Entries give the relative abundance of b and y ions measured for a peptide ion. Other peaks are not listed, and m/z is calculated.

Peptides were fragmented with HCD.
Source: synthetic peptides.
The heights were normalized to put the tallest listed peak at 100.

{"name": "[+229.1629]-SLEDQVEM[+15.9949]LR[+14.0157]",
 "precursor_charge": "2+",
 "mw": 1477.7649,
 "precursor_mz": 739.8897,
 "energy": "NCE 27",
 "mass": [189.135, 302.219, 317.202, 430.286, 449.254, 559.329, 578.297, 674.356, 677.365, 802.414, 805.424, 901.483, 920.451, 1030.525, 1049.493, 1162.577, 1177.561, 1290.645],
 "height": [42, 10, 28, 19, 13, 27, 6, 100, 4, 26, 48, 22, 11, 26, 8, 7, 10, 10],
 "annotation": ["y1", "y2", "b1", "b2", "y3", "b3", "y4", "b4", "y5", "b5", "y6", "b6", "y7", "b7", "y8", "y9", "b8", "b9"]}

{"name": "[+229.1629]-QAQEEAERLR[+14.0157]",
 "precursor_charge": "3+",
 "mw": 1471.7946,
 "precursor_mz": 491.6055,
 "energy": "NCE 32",
 "mass": [189.135, 229.664, 302.219, 329.703, 358.229, 394.225, 429.266, 557.324, 558.294, 586.299, 642.841, 686.367, 787.442, 815.410, 1015.489],
 "height": [80, 49, 20, 100, 47, 75, 62, 46, 42, 37, 18, 69, 11, 31, 8],
 "annotation": ["y1", "y3^2+", "y2", "y5^2+", "b1", "y6^2+", "b2", "b3", "y9^2+", "b8^2+", "b9^2+", "b4", "y6", "b5", "b7"]}

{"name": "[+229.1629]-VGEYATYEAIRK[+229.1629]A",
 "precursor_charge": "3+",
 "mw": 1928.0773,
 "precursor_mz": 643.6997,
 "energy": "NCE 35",
 "mass": [329.239, 386.260, 394.271, 447.313, 515.303, 540.324, 626.367, 678.366, 707.898, 741.893, 749.403, 772.420, 800.930, 850.451, 1013.514, 1142.557, 1414.789],
 "height": [52, 10, 75, 36, 35, 6, 25, 26, 31, 10, 26, 12, 100, 68, 9, 16, 9],
 "annotation": ["b1", "b2", "y5^2+", "y2", "b3", "y7^2+", "y9^2+", "b4", "y10^2+", "b11^2+", "b5", "y11^2+", "y12^2+", "b6", "b7", "b8", "y10"]}

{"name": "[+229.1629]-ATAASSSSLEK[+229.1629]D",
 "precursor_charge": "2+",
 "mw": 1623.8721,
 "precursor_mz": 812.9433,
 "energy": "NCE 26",
 "mass": [301.207, 402.255, 473.292, 491.303, 544.329, 620.345, 631.361, 718.393, 733.429, 746.425, 805.425, 820.461, 892.457, 907.493, 994.525, 1005.541, 1081.557, 1134.584, 1152.595, 1223.632, 1324.679],
 "height": [21, 13, 19, 27, 21, 15, 16, 8, 9, 100, 26, 13, 7, 14, 12, 9, 39, 38, 30, 14, 35],
 "annotation": ["b1", "b2", "b3", "y2", "b4", "y3", "b5", "b6", "y4", "b11^2+", "b7", "y5", "b8", "y6", "y7", "b9", "y8", "b10", "y9", "y10", "y11"]}

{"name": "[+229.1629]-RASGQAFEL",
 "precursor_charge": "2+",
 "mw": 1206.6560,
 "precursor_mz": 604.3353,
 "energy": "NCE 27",
 "mass": [132.102, 261.145, 365.214, 386.271, 400.732, 408.213, 474.267, 538.788, 729.421, 800.458, 947.526, 1076.569],
 "height": [2, 3, 3, 1, 8, 2, 25, 100, 2, 5, 6, 2],
 "annotation": ["y1", "y2", "b5^2+", "b1", "b6^2+", "y3", "b7^2+", "b8^2+", "b5", "b6", "b7", "b8"]}

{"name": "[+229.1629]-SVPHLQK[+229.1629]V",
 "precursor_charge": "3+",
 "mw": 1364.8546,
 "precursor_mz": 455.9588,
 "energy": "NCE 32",
 "mass": [118.086, 302.205, 317.202, 325.695, 358.747, 382.237, 416.271, 427.276, 446.266, 475.344, 475.803, 513.323, 603.403, 650.382, 716.487, 763.466, 853.546, 950.598],
 "height": [2, 3, 4, 98, 4, 13, 100, 3, 16, 41, 13, 19, 62, 31, 45, 2, 4, 2],
 "annotation": ["y1", "y3^2+", "b1", "b4^2+", "y4^2+", "b5^2+", "b2", "y5^2+", "b6^2+", "y2", "y6^2+", "b3", "y3", "b4", "y4", "b5", "y5", "y6"]}

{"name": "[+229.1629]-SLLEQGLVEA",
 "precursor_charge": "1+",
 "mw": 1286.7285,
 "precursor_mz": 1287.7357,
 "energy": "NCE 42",
 "mass": [317.202, 430.286, 543.370, 672.413, 800.472, 857.493, 970.577],
 "height": [100, 96, 48, 41, 19, 22, 2],
 "annotation": ["b1", "b2", "b3", "b4", "b5", "b6", "b7"]}

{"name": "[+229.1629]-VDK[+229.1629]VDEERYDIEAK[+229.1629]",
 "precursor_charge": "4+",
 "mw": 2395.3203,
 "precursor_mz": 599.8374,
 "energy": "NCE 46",
 "mass": [329.239, 376.276, 401.265, 444.266, 447.313, 450.800, 477.273, 508.313, 562.319, 569.970, 572.834, 576.355, 626.840, 637.356, 689.440, 691.362, 748.875, 798.409, 804.466, 967.530, 1015.619],
 "height": [19, 77, 18, 64, 75, 13, 5, 100, 9, 18, 27, 46, 9, 22, 47, 17, 5, 7, 14, 12, 6],
 "annotation": ["b1", "y1", "b3^2+", "b2", "y2", "b4^2+", "b8^3+", "b5^2+", "y7^2+", "b10^3+", "b6^2+", "y3", "y8^2+", "b7^2+", "y4", "y9^2+", "y10^2+", "y11^2+", "y5", "y6", "b5"]}

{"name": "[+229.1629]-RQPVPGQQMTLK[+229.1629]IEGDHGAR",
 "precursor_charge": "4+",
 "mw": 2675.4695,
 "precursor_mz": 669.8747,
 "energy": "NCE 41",
 "mass": [175.119, 193.639, 246.156, 257.669, 303.178, 306.195, 355.729, 386.271, 404.256, 432.766, 440.236, 496.796, 514.330, 555.263, 560.825, 606.338, 608.362, 611.383, 612.285, 626.345, 646.057, 656.349, 676.869, 689.071, 710.451, 713.404, 733.411, 741.327, 746.421, 764.409, 778.924, 834.793, 842.954, 854.411, 864.525, 906.983, 935.494, 984.020, 992.584, 1120.642, 1211.669],
 "height": [33, 6, 3, 12, 7, 13, 14, 15, 3, 6, 100, 12, 4, 1, 14, 4, 5, 3, 10, 6, 2, 2, 5, 2, 12, 5, 2, 8, 11, 1, 5, 3, 3, 8, 3, 2, 3, 4, 4, 2, 1],
 "annotation": ["y1", "b1^2+", "y2", "b2^2+", "y3", "b3^2+", "b4^2+", "b1", "b5^2+", "b6^2+", "y4", "b7^2+", "b2", "y5", "b8^2+", "y9^2+", "b12^3+", "b3", "y6", "b9^2+", "b13^3+", "y16^3+", "b10^2+", "b14^3+", "b4", "y11^2+", "b11^2+", "y7", "b16^3+", "y19^3+", "y12^2+", "b19^3+", "y13^2+", "y8", "b6", "y14^2+", "y15^2+", "y16^2+", "b7", "b8", "y9"]}

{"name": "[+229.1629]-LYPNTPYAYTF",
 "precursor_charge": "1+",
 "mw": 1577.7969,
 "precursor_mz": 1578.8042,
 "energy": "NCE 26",
 "mass": [343.254, 506.318, 603.370, 717.413, 761.350, 818.461, 862.398, 1073.494, 1078.577, 1149.614, 1236.557, 1312.677, 1413.725],
 "height": [16, 69, 3, 23, 25, 100, 7, 70, 32, 62, 43, 61, 37],
 "annotation": ["b1", "b2", "b3", "b4", "y6", "b5", "y7", "y9", "b7", "b8", "y10", "b9", "b10"]}

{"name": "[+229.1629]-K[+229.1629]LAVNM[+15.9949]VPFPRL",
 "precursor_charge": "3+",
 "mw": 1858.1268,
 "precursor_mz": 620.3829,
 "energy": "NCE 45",
 "mass": [132.102, 288.203, 294.218, 315.192, 350.760, 385.256, 386.278, 435.812, 492.834, 532.324, 566.352, 587.428, 615.886, 629.377, 700.512, 728.445, 771.549, 870.618, 984.661],
 "height": [2, 1, 27, 2, 34, 17, 73, 34, 100, 5, 8, 11, 1, 33, 5, 7, 7, 3, 6],
 "annotation": ["y1", "y2", "b1^2+", "y5^2+", "b2^2+", "y3", "b3^2+", "b4^2+", "b5^2+", "y4", "b6^2+", "b1", "b7^2+", "y5", "b2", "y6", "b3", "b4", "b5"]}

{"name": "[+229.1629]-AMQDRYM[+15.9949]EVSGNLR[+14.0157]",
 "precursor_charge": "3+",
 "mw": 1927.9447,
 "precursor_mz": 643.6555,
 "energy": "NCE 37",
 "mass": [189.135, 301.207, 302.219, 416.221, 432.248, 473.283, 497.753, 560.306, 571.270, 627.817, 635.792, 659.383, 675.333, 685.330, 728.842, 749.359, 757.352, 788.426, 814.880, 870.916, 935.461],
 "height": [100, 26, 7, 49, 30, 24, 5, 96, 4, 19, 17, 51, 71, 9, 8, 3, 10, 33, 24, 8, 4],
 "annotation": ["y1", "b1", "y2", "b5^2+", "b2", "y4", "b6^2+", "b3", "b7^2+", "y10^2+", "b8^2+", "y6", "b4", "y11^2+", "b10^2+", "y12^2+", "b11^2+", "y7", "y13^2+", "b13^2+", "y8"]}

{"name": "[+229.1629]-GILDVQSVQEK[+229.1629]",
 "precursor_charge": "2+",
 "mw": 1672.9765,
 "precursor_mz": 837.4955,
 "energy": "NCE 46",
 "mass": [287.192, 376.276, 400.276, 505.318, 513.360, 628.387, 633.377, 727.455, 732.445, 819.477, 855.514, 942.546],
 "height": [73, 23, 44, 11, 18, 100, 7, 11, 3, 3, 9, 4],
 "annotation": ["b1", "y1", "b2", "y2", "b3", "b4", "y3", "b5", "y4", "y5", "b6", "b7"]}

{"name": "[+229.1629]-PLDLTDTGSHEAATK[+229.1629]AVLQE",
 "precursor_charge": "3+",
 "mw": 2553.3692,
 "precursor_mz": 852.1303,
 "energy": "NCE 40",
 "mass": [148.060, 276.119, 440.307, 555.334, 633.830, 668.418, 698.351, 733.870, 769.466, 884.493, 916.567, 985.540, 1017.614, 1042.562, 1088.651, 1129.594, 1159.688],
 "height": [6, 3, 19, 100, 16, 29, 22, 12, 17, 47, 5, 14, 6, 18, 7, 33, 6],
 "annotation": ["y1", "y2", "b2", "b3", "b10^2+", "b4", "b11^2+", "b12^2+", "b5", "b6", "y6", "b7", "y7", "b8", "y8", "b9", "y9"]}